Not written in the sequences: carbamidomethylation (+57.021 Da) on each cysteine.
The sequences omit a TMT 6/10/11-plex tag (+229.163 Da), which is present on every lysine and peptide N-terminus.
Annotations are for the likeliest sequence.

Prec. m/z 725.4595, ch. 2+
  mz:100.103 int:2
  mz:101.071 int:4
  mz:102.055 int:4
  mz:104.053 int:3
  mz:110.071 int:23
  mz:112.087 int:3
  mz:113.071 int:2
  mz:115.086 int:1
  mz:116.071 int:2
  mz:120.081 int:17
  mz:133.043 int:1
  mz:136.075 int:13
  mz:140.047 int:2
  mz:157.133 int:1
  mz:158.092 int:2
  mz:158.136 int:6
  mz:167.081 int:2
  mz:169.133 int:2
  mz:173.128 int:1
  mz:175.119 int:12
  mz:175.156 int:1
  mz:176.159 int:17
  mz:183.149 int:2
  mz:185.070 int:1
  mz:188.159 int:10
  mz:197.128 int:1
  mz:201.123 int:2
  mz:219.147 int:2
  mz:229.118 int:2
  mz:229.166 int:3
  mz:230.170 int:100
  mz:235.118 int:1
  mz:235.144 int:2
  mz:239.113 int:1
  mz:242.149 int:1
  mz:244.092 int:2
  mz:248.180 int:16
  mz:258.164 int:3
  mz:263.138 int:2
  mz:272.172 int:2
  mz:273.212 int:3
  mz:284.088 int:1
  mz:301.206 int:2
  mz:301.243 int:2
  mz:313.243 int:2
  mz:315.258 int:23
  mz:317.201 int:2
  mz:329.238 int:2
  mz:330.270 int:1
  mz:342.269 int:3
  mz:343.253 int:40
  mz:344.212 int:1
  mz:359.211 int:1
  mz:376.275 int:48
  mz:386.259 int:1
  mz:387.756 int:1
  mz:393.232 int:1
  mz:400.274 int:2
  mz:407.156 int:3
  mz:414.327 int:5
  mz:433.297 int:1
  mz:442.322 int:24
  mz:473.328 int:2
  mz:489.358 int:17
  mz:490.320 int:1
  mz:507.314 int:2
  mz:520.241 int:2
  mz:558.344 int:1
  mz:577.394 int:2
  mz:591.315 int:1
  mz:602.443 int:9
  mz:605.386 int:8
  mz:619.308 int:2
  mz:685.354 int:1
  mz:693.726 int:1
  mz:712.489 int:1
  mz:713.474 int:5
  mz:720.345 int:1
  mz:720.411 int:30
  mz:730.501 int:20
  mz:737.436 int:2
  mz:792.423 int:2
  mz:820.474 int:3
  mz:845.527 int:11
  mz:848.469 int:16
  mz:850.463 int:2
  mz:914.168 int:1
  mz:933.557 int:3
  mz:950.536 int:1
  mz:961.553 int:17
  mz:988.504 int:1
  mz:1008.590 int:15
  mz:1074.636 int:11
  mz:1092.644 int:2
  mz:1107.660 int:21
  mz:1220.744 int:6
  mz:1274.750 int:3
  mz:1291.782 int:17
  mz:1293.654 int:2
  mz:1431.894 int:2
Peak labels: 376.275 (y1), 489.358 (y2), 602.443 (y3), 730.501 (y4), 845.527 (y5), 1008.590 (y6), 1107.660 (y7), 343.253 (b1), 442.322 (b2), 605.386 (b3), 720.411 (b4), 848.469 (b5), 961.553 (b6), 1074.636 (b7), 712.489 (y4-H2O), 713.474 (y4-NH3), 315.258 (a1), 414.327 (a2), 577.394 (a3), 820.474 (a5), 933.557 (a6), 235.144 (internal VY-CO), 242.149 (internal QL), 244.092 (internal DQ), 263.138 (internal VY), 407.156 (internal YDQ), 520.241 (internal YDQL), 101.071 (imm(Q)), 136.075 (imm(Y)), 230.170 (whole tag)
Match: IVYDQLIK, 0.99
Modifications: only the fixed ones; Molecular formula: C63[13C]8H118N12[15N]2O17; Taxon: Nematostella vectensis; Neutral mass: 1448.904 Da

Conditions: Origin (species): Nematostella vectensis. Conditions of this sample: material: decellularized mesoglea (extracellular matrix). Digestion was done with trypsin. What were the spectra measured on? Q Exactive.